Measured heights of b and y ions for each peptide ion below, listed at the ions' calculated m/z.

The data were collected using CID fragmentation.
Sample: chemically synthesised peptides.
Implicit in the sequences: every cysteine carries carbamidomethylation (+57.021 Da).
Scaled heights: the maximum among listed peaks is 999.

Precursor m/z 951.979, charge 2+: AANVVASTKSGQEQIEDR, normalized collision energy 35
290.146  30 (y(2))
356.193  110 (b(4))
419.188  70 (y(3))
455.261  80 (b(5))
465.256  10 (b(10)^2)
526.298  150 (b(6))
532.273  100 (y(4))
595.294  30 (y(10)^2)
613.330  20 (b(7))
645.818  20 (y(11)^2)
660.331  160 (y(5))
689.334  40 (y(12)^2)
714.378  40 (b(8))
724.852  130 (y(13)^2)
774.387  160 (y(14)^2)
789.374  130 (y(6))
823.921  40 (y(15)^2)
842.473  30 (b(9))
880.942  120 (y(16)^2)
916.461  30 (y(17)^2)
917.432  100 (y(7))
929.505  170 (b(10))
974.454  380 (y(8))
986.527  20 (b(11))
1061.486  999 (y(9))
1114.585  40 (b(12))
1189.581  330 (y(10))
1243.628  90 (b(13))
1290.628  290 (y(11))
1371.686  40 (b(14))
1377.661  519 (y(12))
1448.698  529 (y(13))
1484.770  40 (b(15))
1547.766  200 (y(14))
1613.813  60 (b(16))
1728.840  140 (b(17))

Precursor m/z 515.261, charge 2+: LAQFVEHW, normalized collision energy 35
185.128  170 (b(2))
205.097  470 (y(1))
285.637  30 (y(4)^2)
313.187  200 (b(3))
342.156  170 (y(2))
359.171  30 (y(5)^2)
413.216  60 (b(7)^2)
423.201  999 (y(6)^2)
458.719  70 (y(7)^2)
460.255  190 (b(4))
471.199  330 (y(3))
559.324  160 (b(5))
570.267  300 (y(4))
688.366  70 (b(6))
717.336  619 (y(5))
825.425  190 (b(7))
845.394  350 (y(6))
916.431  70 (y(7))

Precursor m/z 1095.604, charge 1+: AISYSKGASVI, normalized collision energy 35
389.239  10 (y(4))
522.256  90 (b(5))
574.356  110 (y(6))
650.351  90 (b(6))
661.388  110 (y(7))
707.372  90 (b(7))
778.409  360 (b(8))
824.451  60 (y(8))
865.441  220 (b(9))
911.483  180 (y(9))
964.510  999 (b(10))

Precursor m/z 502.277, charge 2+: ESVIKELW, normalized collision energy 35
205.097  968 (y(1))
217.082  31 (b(2))
316.150  47 (b(3))
318.181  125 (y(2))
394.239  78 (y(6)^2)
400.232  16 (b(7)^2)
429.234  62 (b(4))
447.224  94 (y(3))
557.329  125 (b(5))
575.319  999 (y(4))
686.372  31 (b(6))
688.403  250 (y(5))
787.471  94 (y(6))
799.456  281 (b(7))

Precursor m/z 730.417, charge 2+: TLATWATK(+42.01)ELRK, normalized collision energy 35
215.139  50 (b(2))
286.176  80 (b(3))
303.214  120 (y(2))
387.224  80 (b(4))
408.751  10 (y(6)^2)
416.298  190 (y(3))
444.269  30 (y(7)^2)
458.250  10 (b(8)^2)
537.309  250 (y(8)^2)
545.341  270 (y(4))
573.303  40 (b(5))
579.314  60 (b(10)^2)
587.833  569 (y(9)^2)
623.351  869 (y(10)^2)
644.340  50 (b(6))
657.364  160 (b(11)^2)
679.893  80 (y(11)^2)
715.446  230 (y(5))
745.388  10 (b(7))
816.494  649 (y(6))
887.531  999 (y(7))
915.493  30 (b(8))
1044.536  60 (b(9))
1073.610  679 (y(8))
1157.620  50 (b(10))
1174.658  300 (y(9))
1245.695  280 (y(10))
1313.721  180 (b(11))

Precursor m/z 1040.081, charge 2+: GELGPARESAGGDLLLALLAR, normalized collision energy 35
359.240  10 (y(3))
472.324  20 (y(4))
525.267  10 (b(6))
543.361  40 (y(5))
655.820  20 (b(14)^2)
656.445  40 (y(6))
681.368  40 (b(7))
712.362  40 (b(15)^2)
768.904  30 (b(16)^2)
769.529  50 (y(7))
777.952  20 (y(15)^2)
804.423  40 (b(17)^2)
810.410  50 (b(8))
860.965  20 (b(18)^2)
861.997  40 (y(17)^2)
882.614  589 (y(8))
890.507  50 (y(18)^2)
897.442  30 (b(9))
917.507  10 (b(19)^2)
947.049  999 (y(19)^2)
953.026  20 (b(20)^2)
968.480  40 (b(10))
997.640  60 (y(9))
1011.571  140 (y(20)^2)
1025.501  20 (b(11))
1054.662  50 (y(10))
1082.522  20 (b(12))
1111.683  90 (y(11))
1182.720  70 (y(12))
1197.549  519 (b(13))
1269.753  140 (y(13))
1310.634  30 (b(14))
1398.795  110 (y(14))
1423.718  40 (b(15))
1536.802  40 (b(16))
1607.839  50 (b(17))
1720.923  40 (b(18))
1834.007  20 (b(19))
1905.044  80 (b(20))

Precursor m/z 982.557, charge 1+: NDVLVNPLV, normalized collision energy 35
328.223  130 (y(3))
329.146  200 (b(3))
442.230  759 (b(4))
541.298  649 (b(5))
654.419  120 (y(6))
655.341  999 (b(6))
752.394  130 (b(7))
753.487  240 (y(7))
865.478  649 (b(8))
868.514  110 (y(8))

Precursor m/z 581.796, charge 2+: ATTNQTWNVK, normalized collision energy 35
246.181  119 (y(2))
360.224  271 (y(3))
388.183  68 (b(4))
445.230  34 (y(7)^2)
495.754  999 (y(8)^2)
516.241  203 (b(5))
546.303  559 (y(4))
617.289  119 (b(6))
647.351  491 (y(5))
775.410  254 (y(6))
803.368  85 (b(7))
889.453  254 (y(7))
917.411  102 (b(8))
990.500  254 (y(8))
1016.480  186 (b(9))

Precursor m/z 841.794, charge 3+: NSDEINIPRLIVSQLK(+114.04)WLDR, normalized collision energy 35
290.146  80 (y(2))
317.109  20 (b(3))
403.230  60 (y(3))
416.227  30 (y(5)^2)
446.152  110 (b(4))
472.769  30 (y(6)^2)
520.262  50 (b(9)^2)
536.799  30 (y(7)^2)
559.236  70 (b(5))
576.804  60 (b(10)^2)
580.315  150 (y(8)^2)
589.309  310 (y(4))
629.849  50 (y(9)^2)
633.346  50 (b(11)^2)
673.279  80 (b(6))
682.880  100 (b(12)^2)
686.391  40 (y(10)^2)
726.396  80 (b(13)^2)
742.933  80 (y(11)^2)
786.363  260 (b(7))
790.426  110 (b(14)^2)
820.983  140 (y(12)^2)
831.447  280 (y(5))
846.968  30 (b(15)^2)
869.510  999 (y(13)^2)
883.416  30 (b(8))
926.052  100 (y(14)^2)
944.531  130 (y(6))
968.037  310 (b(16)^2)
983.073  919 (y(15)^2)
1039.517  529 (b(9))
1061.076  50 (b(17)^2)
1072.590  60 (y(7))
1104.137  120 (y(17)^2)
1117.618  160 (b(18)^2)
1152.601  70 (b(10))
1159.622  150 (y(8))
1161.650  440 (y(18)^2)
1175.132  70 (b(19)^2)
1205.166  20 (y(19)^2)
1258.690  90 (y(9))
1265.685  50 (b(11))
1364.753  70 (b(12))
1451.785  20 (b(13))
1579.844  20 (b(14))

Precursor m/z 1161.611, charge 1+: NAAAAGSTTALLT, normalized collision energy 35
644.300  20 (b(8))
745.348  40 (b(9))
763.420  50 (y(8))
816.385  130 (b(10))
834.457  20 (y(9))
905.494  20 (y(10))
929.469  519 (b(11))
976.531  20 (y(11))
1042.553  999 (b(12))

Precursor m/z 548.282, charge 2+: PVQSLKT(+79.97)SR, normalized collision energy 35
262.151  30 (y(2))
325.187  20 (b(3))
450.221  30 (y(7)^2)
499.755  999 (y(8)^2)
525.303  50 (b(5))
571.260  20 (y(4))
653.398  20 (b(6))
771.376  20 (y(6))

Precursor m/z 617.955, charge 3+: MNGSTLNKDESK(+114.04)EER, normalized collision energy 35
175.119  10 (y(1))
246.091  90 (b(2))
303.112  30 (b(3))
304.162  140 (y(2))
338.175  20 (y(4)^2)
381.691  60 (y(5)^2)
390.144  20 (b(4))
433.204  70 (y(3))
446.212  70 (y(6)^2)
481.224  20 (b(9)^2)
503.725  20 (y(7)^2)
545.745  30 (b(10)^2)
567.773  70 (y(8)^2)
589.261  30 (b(11)^2)
604.276  10 (b(6))
624.794  90 (y(9)^2)
675.342  50 (y(4))
681.336  260 (y(10)^2)
710.330  40 (b(12)^2)
718.319  20 (b(7))
731.860  290 (y(11)^2)
762.374  120 (y(5))
774.852  70 (b(13)^2)
775.376  240 (y(12)^2)
803.887  999 (y(13)^2)
839.373  40 (b(14)^2)
846.414  10 (b(8))
860.908  519 (y(14)^2)
891.417  50 (y(6))
961.441  40 (b(9))
1006.444  40 (y(7))
1090.483  20 (b(10))